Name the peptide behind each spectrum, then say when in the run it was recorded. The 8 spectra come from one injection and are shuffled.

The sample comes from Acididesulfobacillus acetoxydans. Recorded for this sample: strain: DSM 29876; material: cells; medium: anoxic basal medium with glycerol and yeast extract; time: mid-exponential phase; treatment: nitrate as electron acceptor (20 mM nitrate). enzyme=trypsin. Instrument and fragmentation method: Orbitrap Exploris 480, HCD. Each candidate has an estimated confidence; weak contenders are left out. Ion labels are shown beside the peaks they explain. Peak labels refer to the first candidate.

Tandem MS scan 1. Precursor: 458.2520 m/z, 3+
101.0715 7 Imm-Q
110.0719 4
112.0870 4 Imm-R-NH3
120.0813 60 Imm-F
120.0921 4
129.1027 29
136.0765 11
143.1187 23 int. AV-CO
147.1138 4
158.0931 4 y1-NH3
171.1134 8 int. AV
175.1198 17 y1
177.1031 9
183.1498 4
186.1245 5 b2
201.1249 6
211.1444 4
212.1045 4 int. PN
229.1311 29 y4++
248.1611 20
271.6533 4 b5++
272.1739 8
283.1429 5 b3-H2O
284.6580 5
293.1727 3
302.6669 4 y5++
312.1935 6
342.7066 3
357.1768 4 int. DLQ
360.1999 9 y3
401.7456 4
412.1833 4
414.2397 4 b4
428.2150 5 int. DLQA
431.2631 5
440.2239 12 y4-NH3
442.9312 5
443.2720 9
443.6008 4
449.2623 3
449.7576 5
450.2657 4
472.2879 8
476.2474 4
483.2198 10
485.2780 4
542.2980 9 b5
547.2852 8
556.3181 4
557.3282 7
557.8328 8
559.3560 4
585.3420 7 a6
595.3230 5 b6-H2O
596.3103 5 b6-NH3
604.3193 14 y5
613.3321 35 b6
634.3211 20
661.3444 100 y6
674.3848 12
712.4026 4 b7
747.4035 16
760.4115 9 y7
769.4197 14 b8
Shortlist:
#1 GKDLQAVGFPNAR (confidence 0.99)
RT: 16.1 min

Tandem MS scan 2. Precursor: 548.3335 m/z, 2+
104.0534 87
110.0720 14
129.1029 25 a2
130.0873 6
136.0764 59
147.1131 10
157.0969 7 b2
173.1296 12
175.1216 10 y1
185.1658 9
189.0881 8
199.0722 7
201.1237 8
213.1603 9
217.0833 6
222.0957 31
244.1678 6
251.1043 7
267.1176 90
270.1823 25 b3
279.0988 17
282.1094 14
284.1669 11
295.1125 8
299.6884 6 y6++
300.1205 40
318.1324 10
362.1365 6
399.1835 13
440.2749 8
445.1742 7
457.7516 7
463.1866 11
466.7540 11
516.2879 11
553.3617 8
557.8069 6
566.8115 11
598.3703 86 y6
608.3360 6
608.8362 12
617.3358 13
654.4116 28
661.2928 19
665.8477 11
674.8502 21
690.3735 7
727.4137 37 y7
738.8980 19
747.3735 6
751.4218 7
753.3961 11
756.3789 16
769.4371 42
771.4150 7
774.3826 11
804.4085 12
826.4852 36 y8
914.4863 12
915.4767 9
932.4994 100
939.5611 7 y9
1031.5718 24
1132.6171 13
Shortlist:
#1 GVIVEPGAVVR (confidence 0.99)
Probably co-isolated: MYDTTVYDTLRHK, 3+, precursor 548.27. Ions: y1 147.1131, b2 295.1125, y3 440.2749, y4 553.3617, y5 654.4116, y6 769.4371, y7 932.4994, y8 1031.5718, y9 1132.6171
RT: 19.2 min

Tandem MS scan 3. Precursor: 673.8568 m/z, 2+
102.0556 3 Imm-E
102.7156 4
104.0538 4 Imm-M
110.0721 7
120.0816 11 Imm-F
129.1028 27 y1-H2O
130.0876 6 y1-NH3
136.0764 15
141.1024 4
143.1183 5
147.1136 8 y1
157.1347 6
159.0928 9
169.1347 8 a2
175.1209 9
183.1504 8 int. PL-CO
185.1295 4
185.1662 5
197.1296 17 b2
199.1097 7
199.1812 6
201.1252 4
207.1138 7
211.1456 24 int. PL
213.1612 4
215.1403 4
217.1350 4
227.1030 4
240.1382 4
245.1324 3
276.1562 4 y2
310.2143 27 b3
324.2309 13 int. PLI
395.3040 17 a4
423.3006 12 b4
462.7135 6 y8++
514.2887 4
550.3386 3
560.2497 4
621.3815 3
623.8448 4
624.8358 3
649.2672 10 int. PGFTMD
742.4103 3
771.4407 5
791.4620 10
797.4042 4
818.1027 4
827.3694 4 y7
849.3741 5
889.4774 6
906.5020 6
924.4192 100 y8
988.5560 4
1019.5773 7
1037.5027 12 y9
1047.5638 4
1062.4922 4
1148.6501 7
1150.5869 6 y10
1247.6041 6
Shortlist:
#1 VPLIPGFTMDEK (confidence 0.99)
RT: 33.0 min

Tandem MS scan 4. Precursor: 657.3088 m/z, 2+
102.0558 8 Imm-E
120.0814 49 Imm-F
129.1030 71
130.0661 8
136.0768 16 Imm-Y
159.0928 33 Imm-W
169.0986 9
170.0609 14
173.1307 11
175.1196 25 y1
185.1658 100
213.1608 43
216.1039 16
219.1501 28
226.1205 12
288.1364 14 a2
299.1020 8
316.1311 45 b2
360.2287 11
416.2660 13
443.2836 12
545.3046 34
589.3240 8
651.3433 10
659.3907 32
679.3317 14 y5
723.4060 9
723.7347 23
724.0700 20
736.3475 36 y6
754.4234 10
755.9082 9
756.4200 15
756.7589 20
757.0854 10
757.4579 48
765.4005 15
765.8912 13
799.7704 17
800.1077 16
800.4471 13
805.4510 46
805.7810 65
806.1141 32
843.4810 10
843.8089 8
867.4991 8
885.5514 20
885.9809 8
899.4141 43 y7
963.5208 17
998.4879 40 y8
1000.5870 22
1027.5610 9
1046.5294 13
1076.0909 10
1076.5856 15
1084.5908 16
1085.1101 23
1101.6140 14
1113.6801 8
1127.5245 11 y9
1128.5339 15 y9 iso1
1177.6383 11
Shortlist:
#1 WEVYGPEMFR (confidence 0.99)
Probably co-isolated: VIFVNKLDRENANLDKVLEQLR, 4+, precursor 657.38. Ions: b2 213.1608, b3 360.2287, y3 416.2660, y4 545.3046, y6 757.4579, y7 885.5514, y8 1000.5870
RT: 33.4 min

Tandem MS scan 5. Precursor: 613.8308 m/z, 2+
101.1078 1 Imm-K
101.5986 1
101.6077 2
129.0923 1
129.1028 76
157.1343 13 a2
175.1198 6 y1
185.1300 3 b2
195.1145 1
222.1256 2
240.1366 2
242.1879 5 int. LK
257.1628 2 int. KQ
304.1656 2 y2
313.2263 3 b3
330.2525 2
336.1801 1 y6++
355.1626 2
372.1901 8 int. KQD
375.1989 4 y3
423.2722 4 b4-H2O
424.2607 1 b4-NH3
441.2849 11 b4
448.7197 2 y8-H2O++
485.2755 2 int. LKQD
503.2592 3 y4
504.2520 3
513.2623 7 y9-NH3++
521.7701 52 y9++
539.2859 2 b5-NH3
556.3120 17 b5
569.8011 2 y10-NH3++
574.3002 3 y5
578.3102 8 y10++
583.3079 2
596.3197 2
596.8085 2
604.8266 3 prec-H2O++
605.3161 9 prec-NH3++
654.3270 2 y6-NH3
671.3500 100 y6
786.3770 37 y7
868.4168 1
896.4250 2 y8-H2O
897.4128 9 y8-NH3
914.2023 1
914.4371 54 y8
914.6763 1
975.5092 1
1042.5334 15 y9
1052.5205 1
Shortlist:
#1 ALKQDPAQAER (confidence 0.99)
RT: 5.6 min

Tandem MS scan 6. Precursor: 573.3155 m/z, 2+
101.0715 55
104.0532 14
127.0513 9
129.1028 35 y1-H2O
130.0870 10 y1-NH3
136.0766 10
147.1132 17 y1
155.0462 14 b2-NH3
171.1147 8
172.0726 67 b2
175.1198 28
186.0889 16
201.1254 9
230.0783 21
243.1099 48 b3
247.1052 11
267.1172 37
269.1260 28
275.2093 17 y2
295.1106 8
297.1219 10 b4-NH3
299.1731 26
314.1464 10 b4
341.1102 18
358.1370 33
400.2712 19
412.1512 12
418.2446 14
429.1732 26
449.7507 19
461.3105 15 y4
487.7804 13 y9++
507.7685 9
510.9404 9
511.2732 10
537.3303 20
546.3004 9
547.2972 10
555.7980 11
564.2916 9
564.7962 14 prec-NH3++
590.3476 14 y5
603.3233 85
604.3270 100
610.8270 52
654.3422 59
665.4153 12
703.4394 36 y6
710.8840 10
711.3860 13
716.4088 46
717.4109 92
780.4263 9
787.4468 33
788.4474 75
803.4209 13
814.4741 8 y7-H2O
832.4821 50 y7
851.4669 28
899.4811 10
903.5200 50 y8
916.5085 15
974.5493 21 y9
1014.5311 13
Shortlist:
#1 GNAAELESVKK (confidence 0.99)
Probably co-isolated: DNQALGQTAAR, 2+, precursor 572.79. Ions: y1 175.1198, b2 230.0783, b3 358.1370, y4 418.2446, b4 429.1732, y5 546.3004, y6 603.3233, y7 716.4088, y8 787.4468
RT: 7.5 min

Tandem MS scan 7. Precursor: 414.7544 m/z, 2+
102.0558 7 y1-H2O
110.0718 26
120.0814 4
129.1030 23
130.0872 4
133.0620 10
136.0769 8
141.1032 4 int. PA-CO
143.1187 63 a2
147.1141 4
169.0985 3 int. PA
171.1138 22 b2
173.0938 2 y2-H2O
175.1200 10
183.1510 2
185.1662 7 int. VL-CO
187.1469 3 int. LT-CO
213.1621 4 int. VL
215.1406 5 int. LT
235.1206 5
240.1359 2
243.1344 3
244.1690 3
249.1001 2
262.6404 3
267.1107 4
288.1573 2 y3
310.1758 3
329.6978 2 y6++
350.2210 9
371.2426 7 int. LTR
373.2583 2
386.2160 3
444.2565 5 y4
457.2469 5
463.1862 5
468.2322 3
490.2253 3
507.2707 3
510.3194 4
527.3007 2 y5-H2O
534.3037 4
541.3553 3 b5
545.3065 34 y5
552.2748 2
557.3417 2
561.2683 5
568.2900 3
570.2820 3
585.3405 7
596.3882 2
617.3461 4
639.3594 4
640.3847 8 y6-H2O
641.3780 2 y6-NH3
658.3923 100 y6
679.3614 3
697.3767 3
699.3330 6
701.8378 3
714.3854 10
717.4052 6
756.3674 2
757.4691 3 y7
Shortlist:
#1 AVLTRPAT (confidence 0.99)
RT: 9.2 min

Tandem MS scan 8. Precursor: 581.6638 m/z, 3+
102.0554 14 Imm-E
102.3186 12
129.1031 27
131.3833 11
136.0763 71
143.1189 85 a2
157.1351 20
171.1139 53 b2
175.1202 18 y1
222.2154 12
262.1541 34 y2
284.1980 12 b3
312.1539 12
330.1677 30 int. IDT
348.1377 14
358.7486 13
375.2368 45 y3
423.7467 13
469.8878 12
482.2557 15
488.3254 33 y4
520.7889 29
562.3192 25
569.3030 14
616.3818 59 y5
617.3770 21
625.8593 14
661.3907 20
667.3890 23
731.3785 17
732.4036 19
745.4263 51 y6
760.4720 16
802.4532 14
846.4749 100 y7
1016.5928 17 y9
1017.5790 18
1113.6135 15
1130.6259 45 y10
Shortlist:
#1 AVIDTINGLTEQILSR (confidence 0.99)
RT: 43.4 min